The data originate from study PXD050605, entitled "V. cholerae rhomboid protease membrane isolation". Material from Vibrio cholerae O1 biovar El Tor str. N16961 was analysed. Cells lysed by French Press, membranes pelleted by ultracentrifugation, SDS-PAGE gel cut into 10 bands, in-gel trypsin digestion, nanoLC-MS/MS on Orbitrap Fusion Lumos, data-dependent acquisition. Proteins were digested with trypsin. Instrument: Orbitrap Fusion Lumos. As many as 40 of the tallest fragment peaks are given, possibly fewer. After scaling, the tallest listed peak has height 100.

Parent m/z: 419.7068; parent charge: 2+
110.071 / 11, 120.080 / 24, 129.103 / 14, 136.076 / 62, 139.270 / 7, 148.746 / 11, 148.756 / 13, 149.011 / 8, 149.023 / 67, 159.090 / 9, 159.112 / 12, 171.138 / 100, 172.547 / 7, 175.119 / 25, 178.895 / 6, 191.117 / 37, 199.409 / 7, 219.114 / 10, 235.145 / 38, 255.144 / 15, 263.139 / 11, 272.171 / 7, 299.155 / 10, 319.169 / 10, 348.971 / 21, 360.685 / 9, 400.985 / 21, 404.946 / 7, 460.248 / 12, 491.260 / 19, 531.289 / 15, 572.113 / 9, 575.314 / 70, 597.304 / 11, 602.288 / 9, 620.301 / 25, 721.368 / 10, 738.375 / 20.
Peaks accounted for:
- 175.119: y_1
- 319.169: y_3
- 491.260: y_5
- 620.301: y_6
- 219.114: b_2
- 602.288: y_6-H2O
- 191.117: a_2
- 120.080: imm(F)
Ranking:
- AFETASGR [near certain]
Modified residues: none
Formula: C35H55N11O13
Source protein: UDP-glucose 4-epimerase (VC_A0774, Q9KLH0)
Protein's organism: Vibrio cholerae
Order not shown by the fragments: A1-F2, T4-A5, S6-G7